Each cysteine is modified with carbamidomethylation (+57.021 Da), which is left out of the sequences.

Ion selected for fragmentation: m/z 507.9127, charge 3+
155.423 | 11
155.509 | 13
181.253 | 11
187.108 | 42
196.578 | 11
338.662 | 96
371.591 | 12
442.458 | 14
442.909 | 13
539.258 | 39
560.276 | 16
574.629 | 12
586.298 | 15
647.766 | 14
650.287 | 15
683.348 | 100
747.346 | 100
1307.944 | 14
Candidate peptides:
- NHSSIHVPGVGDM[+15.9949]R: 0.90
Mods: oxidation on M13
Monoisotopic mass: 1520.7154 Da
Precursor error: +0.6 ppm
Share of listed intensity explained: 66%
Backbone bonds with an ion: 4 of 13
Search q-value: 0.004
Source protein: Bms1-type G domain-containing protein (CELE_Y61A9LA.10, Q9N306)
Residues: 290-303
Species: Caenorhabditis elegans
Precursor neutral mass: 1520.716 Da
Residues the ladder does not order: N1-I5, G9-R14
Annotated peaks: 650.287 (y6); 747.346 (y7 +P); 539.258 (b5); 338.662 (b6²⁺ +H); 586.298 (y6-CH4SO); 683.348 (y7-CH4SO)

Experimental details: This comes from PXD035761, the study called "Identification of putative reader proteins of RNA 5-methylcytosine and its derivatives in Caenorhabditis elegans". The sample comes from Caenorhabditis elegans. Sample details: material: whole worm lysate, RNA bait pulldown; time: gravid adult; medium: NGM plates with E. coli HB101. enzyme=trypsin. Measured on Q Exactive. Fragments with a clear isotope pattern were recalculated as singly charged ions.